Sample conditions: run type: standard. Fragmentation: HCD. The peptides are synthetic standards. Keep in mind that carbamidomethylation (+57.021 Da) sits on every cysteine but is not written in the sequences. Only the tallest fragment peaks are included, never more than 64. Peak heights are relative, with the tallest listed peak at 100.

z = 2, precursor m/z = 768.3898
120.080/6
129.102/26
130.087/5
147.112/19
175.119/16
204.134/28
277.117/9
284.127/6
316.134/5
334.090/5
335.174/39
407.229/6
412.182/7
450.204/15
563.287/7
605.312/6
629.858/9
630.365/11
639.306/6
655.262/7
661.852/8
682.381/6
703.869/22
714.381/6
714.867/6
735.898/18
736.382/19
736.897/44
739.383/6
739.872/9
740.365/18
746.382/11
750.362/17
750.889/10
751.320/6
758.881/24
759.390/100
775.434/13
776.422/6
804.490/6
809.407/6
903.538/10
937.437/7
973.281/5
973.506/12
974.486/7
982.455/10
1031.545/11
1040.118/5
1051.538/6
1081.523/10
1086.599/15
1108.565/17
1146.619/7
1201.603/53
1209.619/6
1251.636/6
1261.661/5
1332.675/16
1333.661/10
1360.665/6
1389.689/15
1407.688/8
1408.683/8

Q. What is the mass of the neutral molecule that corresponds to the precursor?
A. Take the m/z, subtract 1.00728, multiply what remains by 2, and you get 1534.765 Da.

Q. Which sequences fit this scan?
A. ERLSLGTSELDMGK
P(correct): 0.98

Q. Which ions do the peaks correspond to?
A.
129.102,y1-H2O+
130.087,y1-NH3+
147.112,y1+
204.134,y2+
335.174,y3+
450.204,y4+
563.287,y5+
703.869,y13++
759.390,prec-H2O++
937.437,y9+
973.506,b9+
1086.599,b10+
1201.603,b11+
1389.689,b13+